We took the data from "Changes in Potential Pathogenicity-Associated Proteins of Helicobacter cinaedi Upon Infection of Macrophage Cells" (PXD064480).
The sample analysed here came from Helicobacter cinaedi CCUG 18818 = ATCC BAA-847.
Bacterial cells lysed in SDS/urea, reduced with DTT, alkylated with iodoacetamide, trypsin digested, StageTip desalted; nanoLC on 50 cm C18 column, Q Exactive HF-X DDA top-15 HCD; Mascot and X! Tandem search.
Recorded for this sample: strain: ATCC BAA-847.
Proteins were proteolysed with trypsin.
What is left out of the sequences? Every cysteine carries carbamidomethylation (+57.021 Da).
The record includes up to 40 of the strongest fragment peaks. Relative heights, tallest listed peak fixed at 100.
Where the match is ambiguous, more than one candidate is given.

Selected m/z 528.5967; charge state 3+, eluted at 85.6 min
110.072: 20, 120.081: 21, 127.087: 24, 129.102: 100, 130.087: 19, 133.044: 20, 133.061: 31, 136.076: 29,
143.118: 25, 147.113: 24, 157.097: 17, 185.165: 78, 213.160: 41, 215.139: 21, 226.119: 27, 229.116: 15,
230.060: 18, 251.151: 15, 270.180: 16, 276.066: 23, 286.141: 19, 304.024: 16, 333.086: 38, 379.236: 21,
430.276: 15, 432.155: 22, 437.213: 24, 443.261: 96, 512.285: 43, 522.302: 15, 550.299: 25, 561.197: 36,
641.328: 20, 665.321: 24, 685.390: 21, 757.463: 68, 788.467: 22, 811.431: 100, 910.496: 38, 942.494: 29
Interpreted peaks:
  147.113 y1
  512.285 y4
  641.328 y5
  811.431 y7
  910.496 y8
  276.066 b2
  333.086 b3
  432.155 b4
  561.197 b5
  129.102 y1-H2O
  130.087 y1-NH3
  133.044 a1
  270.180 internal IVG
  286.141 internal GVE
  437.213 internal GLEH
  110.072 imm H
Suggested sequence: CDGVEIVGLEHLDK
Match confidence: almost certain, 99%
Modifications: only the fixed ones; Molecular formula: C67H110N18O24S; Precursor error: +1.4 ppm; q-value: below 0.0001; Species: Helicobacter cinaedi; Neutral mass: 1582.768 Da